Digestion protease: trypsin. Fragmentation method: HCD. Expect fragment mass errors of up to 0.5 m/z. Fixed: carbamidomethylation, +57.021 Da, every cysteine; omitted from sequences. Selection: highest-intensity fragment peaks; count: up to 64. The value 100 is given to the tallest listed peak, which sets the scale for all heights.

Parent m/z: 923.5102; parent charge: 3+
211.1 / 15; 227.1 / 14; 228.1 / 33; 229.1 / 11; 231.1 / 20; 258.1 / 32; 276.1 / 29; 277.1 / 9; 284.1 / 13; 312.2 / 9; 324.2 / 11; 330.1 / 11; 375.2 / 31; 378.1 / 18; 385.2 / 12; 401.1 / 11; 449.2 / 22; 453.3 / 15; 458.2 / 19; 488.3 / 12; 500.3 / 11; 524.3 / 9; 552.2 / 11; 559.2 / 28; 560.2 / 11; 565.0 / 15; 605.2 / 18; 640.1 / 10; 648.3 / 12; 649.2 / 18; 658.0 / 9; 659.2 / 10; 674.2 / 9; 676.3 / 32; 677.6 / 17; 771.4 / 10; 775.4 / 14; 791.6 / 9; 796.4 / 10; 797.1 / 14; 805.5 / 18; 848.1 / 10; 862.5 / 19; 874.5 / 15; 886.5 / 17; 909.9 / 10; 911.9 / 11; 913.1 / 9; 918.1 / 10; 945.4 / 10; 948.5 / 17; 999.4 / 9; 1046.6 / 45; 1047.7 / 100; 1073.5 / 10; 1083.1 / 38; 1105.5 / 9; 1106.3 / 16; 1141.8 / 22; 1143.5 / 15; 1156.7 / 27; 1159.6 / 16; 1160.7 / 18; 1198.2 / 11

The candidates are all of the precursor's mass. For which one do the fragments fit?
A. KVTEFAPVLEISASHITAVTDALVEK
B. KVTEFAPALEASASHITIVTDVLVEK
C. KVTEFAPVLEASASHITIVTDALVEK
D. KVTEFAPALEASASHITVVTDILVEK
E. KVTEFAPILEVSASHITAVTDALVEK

E.

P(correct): 0.99
Assigned peaks: b2-NH3 (211.1), b2 (228.1), y2-H2O (258.1), y2 (276.1), b3-NH3 (312.2), y3 (375.2), b4 (458.2), y4 (488.3), b9++ (500.3), y5 (559.2), y5 isotope (560.2), b10++ (565.0), b5 (605.2), a6 (648.3), b12++ (658.0), y6 (674.2), b6 (676.3), y15++ (771.4), y7 (775.4), b15-H2O++ (796.4), b15++ (805.5), y8 (874.5), b8 (886.5), y9 (945.4), y10 (1046.6), b21++ (1105.5), y11 (1159.6)